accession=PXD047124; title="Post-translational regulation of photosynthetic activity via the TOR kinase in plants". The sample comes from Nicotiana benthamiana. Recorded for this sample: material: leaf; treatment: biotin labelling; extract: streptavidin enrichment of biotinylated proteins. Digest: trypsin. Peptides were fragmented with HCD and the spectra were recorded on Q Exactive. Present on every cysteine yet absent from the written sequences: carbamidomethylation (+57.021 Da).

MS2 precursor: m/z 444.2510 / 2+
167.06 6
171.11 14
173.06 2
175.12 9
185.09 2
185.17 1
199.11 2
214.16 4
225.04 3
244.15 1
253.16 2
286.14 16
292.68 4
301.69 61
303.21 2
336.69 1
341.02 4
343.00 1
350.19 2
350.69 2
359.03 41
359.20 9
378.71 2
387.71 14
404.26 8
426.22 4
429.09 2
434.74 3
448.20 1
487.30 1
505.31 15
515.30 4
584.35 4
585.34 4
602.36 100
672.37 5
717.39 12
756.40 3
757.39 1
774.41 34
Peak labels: b2 = 171.11; GD internal = 173.06; y1 = 175.12; PT internal = 199.11; y4-H2O²⁺ = 244.15; y4²⁺ = 253.16; b3 = 286.14; y5-H2O²⁺ = 292.68; y5²⁺ = 301.69; y2 = 303.21; y6-H2O²⁺ = 350.19; y6-NH3²⁺ = 350.69; y6²⁺ = 359.20; y7-H2O²⁺ = 378.71; y7²⁺ = 387.71; y3 = 404.26; y4-H2O = 487.30; y4 = 505.31; y5-H2O = 584.35; y5-NH3 = 585.34; y5 = 602.36; y6 = 717.39; y7-H2O = 756.40; y7-NH3 = 757.39; y7 = 774.41
Proposed sequence: LGDPTTKR [0.99]
PTMs: none
Molecular formula: C37H66N12O13
Theoretical neutral mass: 886.4872 Da
Explained intensity: 80%
Bond coverage: 7 of 7
Order taken from the database: none